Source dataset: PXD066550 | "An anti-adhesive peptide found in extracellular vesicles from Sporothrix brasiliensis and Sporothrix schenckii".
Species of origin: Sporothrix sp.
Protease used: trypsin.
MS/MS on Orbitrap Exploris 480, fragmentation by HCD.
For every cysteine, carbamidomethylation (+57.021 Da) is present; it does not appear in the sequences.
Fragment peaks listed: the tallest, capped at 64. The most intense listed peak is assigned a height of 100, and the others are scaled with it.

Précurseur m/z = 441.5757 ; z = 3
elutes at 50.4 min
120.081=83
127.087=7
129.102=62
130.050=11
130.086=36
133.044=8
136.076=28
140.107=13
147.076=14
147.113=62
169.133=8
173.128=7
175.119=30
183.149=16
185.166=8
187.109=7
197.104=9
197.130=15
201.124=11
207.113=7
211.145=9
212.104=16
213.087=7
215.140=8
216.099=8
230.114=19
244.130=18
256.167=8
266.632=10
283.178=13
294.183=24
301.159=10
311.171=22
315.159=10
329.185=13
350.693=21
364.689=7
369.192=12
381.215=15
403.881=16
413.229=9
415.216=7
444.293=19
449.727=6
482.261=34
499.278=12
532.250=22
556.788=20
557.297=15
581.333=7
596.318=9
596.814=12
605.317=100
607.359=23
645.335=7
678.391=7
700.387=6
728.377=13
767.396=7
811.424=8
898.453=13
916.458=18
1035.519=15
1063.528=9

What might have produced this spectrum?
LPDRYPVTSFK
Estimated confidence: 0.99

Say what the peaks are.
147.11 [y1] | 294.18 [y2] | 381.22 [y3] | 482.26 [y4] | 581.33 [y5] | 678.39 [y6] | 499.28 [y8++] | 556.79 [y9++] | 605.32 [y10++] | 403.88 [y10+++] | 211.15 [b2] | 645.34 [b5] | 129.10 [y1-H2O] | 130.09 [y1-NH3] | 596.32 [y10-H2O++] | 596.81 [y10-NH3++] | 183.15 [a2] | 169.13 [internal PV-CO] | 173.13 [internal VT-CO] | 197.13 [internal PV] | 201.12 [internal VT] | 213.09 [internal PD] | 369.19 [internal PDR] | 532.25 [internal PDRY] | 728.38 [internal PDRYPV] | 120.08 [Imm-F] | 136.08 [Imm-Y]